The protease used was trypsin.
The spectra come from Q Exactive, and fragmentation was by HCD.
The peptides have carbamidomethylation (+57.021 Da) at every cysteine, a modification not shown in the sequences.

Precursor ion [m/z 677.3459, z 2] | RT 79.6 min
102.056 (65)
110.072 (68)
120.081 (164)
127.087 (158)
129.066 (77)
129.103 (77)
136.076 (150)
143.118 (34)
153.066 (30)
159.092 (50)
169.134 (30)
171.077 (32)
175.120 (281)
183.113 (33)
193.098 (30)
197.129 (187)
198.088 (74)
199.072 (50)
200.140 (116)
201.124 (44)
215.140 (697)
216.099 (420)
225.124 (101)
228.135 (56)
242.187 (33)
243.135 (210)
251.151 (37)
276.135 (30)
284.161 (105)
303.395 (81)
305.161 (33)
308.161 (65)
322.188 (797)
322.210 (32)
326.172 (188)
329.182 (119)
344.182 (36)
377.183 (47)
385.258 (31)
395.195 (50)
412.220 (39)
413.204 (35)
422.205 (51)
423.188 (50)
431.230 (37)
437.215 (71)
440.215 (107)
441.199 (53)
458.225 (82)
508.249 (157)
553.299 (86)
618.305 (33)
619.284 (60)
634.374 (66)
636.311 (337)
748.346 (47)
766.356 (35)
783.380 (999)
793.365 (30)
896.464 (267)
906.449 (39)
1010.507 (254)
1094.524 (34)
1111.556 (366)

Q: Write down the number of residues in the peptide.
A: Residues: 11.

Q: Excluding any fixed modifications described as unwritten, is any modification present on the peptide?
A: No modifications to list.

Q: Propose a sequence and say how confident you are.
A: EITNIFQADFR
Assignment confidence: 99%

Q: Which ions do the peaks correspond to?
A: y1 at 175.120 | y2 at 322.188 | y3 at 437.215 | y4 at 508.249 | y5 at 636.311 | y6 at 783.380 | y7 at 896.464 | y8 at 1010.507 | y9 at 1111.556 | b2 at 243.135 | b3 at 344.182 | b4 at 458.225 | y2-NH3 at 305.161 | y5-H2O at 618.305 | y5-NH3 at 619.284 | y6-NH3 at 766.356 | y9-NH3 at 1094.524 | b2-H2O at 225.124 | b3-H2O at 326.172 | b4-H2O at 440.215 | b4-NH3 at 441.199 | b5-H2O at 553.299 | a1 at 102.056 | a2 at 215.140 | internal-TN-H2O at 198.088 | internal-NI-CO at 200.140 | internal-TN at 216.099 | internal-NI at 228.135 | internal-FQ at 276.135 | internal-ITN at 329.182 | Imm-F at 120.081

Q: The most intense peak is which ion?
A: The peak at m/z 783.380 is assigned to y6, which represents the last 6 residues (FQADFR), charge 1+.

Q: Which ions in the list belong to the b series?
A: b2, b3 and b4.

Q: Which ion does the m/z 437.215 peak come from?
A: That's y3 at m/z 437.215, in other words the last 3 residues (DFR), charge 1+.

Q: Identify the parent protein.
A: 50S ribosomal protein L11 methyltransferase (H0S71_08460, A0A7J9NM70), residues 180 to 190; number of other genes with the same peptide: 10.